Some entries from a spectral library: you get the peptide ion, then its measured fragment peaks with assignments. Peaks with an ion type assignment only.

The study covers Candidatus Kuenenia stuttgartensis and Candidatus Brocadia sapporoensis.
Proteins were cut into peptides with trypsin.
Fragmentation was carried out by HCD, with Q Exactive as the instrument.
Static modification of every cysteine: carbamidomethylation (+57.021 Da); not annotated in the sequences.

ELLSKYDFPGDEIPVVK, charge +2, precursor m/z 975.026
442.304=100 (y4)
197.130=52 (int(PV))
215.140=49 (a2)
246.182=45 (y2)
243.135=41 (b2)
216.135=32 (int(SK))
953.536=30 (y9)
201.124=30 (int(LS))
136.077=27 (Imm-Y)
296.199=26 (int(PVV))
147.113=26 (y1)
169.134=20 (int(PV-CO))
399.153=17 (int(PGDE))
512.239=13 (int(PGDEI))
1100.605=12 (y10)
228.171=12 (y2-H2O)
379.200=11 (int(SKY))
356.220=11 (b3)
Posterior probability: 0.99